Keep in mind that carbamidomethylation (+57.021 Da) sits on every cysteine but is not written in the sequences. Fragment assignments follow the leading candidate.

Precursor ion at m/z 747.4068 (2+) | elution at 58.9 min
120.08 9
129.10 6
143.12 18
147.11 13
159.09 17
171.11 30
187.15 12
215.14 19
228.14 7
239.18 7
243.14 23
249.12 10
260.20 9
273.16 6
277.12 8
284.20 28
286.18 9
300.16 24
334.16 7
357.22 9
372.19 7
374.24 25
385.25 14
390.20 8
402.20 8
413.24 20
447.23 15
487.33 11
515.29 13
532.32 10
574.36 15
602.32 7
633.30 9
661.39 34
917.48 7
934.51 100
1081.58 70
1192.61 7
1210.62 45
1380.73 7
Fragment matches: y1 +K at 147.11 | y2 +I at 260.20 | y3 +N at 374.24 | y4 +L at 487.33 | y5 +S at 574.36 | y6 +S at 661.39 | y8 +WS at 934.51 | y9 +F at 1081.58 | y10 +E at 1210.62 | y12 +GI at 1380.73 | b2 +LG at 171.11 | b3 +I at 284.20 | b4 +E at 413.24 | y1-H2O at 129.10 | y3-NH3 at 357.22 | y8-NH3 at 917.48 | y10-H2O at 1192.61 | a2 at 143.12 | a4 at 385.25 | int(IE-CO) at 215.14 | int(LN) at 228.14 | int(IE) at 243.14 | int(EF-CO) at 249.12 | int(EF) at 277.12 | int(GIE) at 300.16 | int(FW) at 334.16 | int(IEF-H2O) at 372.19 | int(IEF) at 390.20 | int(SSLN) at 402.20 | int(GIEF) at 447.23 | F immonium at 120.08 | W immonium at 159.09
Proposed sequence: LGIEFWSSSLNIK
Estimated confidence: very high
Alternatives: none close
Modified residues: none; Mass error: +4.3 ppm; Share of listed intensity explained: 90%; Protein's organism: Homo sapiens; Order not fixed by the main ion series: W6-S7

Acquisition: The origin of the sample is Homo sapiens. Precursor fragmentation: HCD.